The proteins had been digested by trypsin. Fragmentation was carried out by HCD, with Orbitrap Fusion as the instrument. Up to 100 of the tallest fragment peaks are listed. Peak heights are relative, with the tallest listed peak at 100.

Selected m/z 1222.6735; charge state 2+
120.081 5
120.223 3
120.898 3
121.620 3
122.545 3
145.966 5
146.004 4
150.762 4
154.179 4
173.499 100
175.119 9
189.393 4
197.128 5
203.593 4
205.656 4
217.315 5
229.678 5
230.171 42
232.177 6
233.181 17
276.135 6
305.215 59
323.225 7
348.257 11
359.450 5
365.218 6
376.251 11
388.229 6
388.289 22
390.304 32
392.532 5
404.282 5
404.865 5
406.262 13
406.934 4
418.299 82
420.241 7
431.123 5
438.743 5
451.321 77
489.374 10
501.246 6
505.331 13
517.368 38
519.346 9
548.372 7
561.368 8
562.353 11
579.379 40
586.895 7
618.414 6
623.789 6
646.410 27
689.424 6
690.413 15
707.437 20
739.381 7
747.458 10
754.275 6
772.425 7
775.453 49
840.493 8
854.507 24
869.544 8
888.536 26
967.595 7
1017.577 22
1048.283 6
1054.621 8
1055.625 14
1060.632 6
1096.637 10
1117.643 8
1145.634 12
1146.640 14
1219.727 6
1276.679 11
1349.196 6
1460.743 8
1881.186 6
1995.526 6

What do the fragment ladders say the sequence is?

For precursor m/z 1222.6735 and charge 2+: neutral mass 2443.332 Da.

We read the y series from the C-terminus, starting from water plus a proton (19.018):
y1 451.321: +432.303 = K(+304.21)
y2 579.379: +128.058 = Q
y3 707.437: +128.058 = Q
y4 854.507: +147.070 = F
y5 967.595: +113.088 = L/I
y6 1054.621: +87.026 = S
Last y -> MH+ (whole peptide): 1389.72 = unidentified residues

Starting from a proton (1.007), the b series reads from the N-terminus:
b1 418.299: +417.292 = L/I with the terminal +304.21
b2 517.368: +99.069 = V
b3 646.410: +129.042 = E
b4 775.453: +129.043 = E
b5 888.536: +113.083 = L/I
b6 1017.577: +129.041 = E
b7 1145.634: +128.057 = Q
b8 1276.679: +131.045 = M

The complement of y 1054.621 lies 114.05 from b 1276.679: N

The matching sequence is (tmtpro)-LVEEIEQMNSLFQQK(tmtpro), which has a calculated mass of 2443.328 Da. The ladders do not distinguish L from I.

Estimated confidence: very strong
Ions assigned: 451.32 = y1 +K(tmtpro), 579.38 = y2 +Q, 707.44 = y3 +Q, 854.51 = y4 +F, 967.60 = y5 +L, 1054.62 = y6 +S, 418.30 = b1 +(tmtpro)-L, 517.37 = b2 +V, 646.41 = b3 +E, 775.45 = b4 +E, 888.54 = b5 +I, 1017.58 = b6 +E, 1145.63 = b7 +Q, 1276.68 = b8 +M, 561.37 = y2-H2O, 562.35 = y2-NH3, 689.42 = y3-H2O, 690.41 = y3-NH3, 390.30 = a1, 489.37 = a2, 618.41 = a3, 747.46 = a4, 1117.64 = a7, 276.14 = internal FQ, 120.08 = imm(F), 305.22 = cleaved tag, 1146.64 = b7 iso1